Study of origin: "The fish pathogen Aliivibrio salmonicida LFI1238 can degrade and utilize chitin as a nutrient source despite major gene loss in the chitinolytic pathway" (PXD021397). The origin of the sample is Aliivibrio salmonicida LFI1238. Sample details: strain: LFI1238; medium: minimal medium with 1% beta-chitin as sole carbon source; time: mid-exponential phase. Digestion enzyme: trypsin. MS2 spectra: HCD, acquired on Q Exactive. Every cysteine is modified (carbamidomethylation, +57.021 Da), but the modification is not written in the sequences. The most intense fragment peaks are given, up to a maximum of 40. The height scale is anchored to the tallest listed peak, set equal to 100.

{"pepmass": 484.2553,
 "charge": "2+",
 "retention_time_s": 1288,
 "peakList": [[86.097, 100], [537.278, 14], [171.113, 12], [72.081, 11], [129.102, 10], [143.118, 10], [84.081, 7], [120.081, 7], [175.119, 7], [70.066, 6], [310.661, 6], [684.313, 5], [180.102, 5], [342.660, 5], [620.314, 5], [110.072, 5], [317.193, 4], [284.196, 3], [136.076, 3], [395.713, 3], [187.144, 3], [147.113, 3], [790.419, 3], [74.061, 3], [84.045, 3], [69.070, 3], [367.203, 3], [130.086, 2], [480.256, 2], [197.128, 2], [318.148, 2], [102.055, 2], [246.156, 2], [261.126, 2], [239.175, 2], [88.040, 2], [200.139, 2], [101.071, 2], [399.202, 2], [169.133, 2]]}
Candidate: IGLM(ox)GYAAR
Confidence: firm
Molecular formula: C42H70N12O12S | Calculated monoisotopic mass: 966.4957 Da | Error: +0.4 ppm | Bonds covered: 7 of 8 | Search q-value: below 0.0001 | Protein's organism: Aliivibrio salmonicida
Labelled peaks: 175.119 -> y(1); 246.156 -> y(2); 317.193 -> y(3); 480.256 -> y(4); 537.278 -> y(5); 684.313 -> y(6); 342.660 -> y(6)++; 399.202 -> y(7)++; 171.113 -> b(2); 284.196 -> b(3); 620.314 -> y(6)-CH4SO; 310.661 -> y(6)-CH4SO++; 367.203 -> y(7)-CH4SO++; 790.419 -> y(8)-CH4SO; 143.118 -> a(2); 261.126 -> internal LM(ox); 318.148 -> internal GLM(ox); 86.097 -> imm L/I; 136.076 -> imm Y